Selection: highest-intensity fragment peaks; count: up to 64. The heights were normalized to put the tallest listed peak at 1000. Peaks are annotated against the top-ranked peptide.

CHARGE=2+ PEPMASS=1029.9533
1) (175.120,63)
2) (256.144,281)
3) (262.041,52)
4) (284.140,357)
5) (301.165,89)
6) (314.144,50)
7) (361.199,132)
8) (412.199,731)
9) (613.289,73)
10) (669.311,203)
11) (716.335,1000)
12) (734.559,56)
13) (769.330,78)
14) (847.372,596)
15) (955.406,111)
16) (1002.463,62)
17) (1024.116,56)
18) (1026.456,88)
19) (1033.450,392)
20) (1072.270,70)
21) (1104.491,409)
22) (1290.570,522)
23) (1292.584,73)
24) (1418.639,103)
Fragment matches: 716.335 is y5; 412.199 is int. PWQ; 847.372 is y6; 1290.570 is y9; 1104.491 is y8; 1033.450 is y7; 284.140 is int. PW; 256.144 is int. PW-CO; 669.311 is int. PWQWA; 361.199 is y2; 955.406 is b7; 1418.639 is y10; 1026.456 is b8; 769.330 is b6; 175.120 is y1
Call: C[Pyro-carbamidomethyl]TLPWQWAWMPEEWR - 70% / none of these - 30%
Measured neutral mass: 2057.892 Da

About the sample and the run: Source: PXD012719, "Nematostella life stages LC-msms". Sample organism: Nematostella vectensis. The protease used was trypsin. The measurements were made on Q Exactive. Fragments with a clear isotope pattern were recalculated as singly charged ions.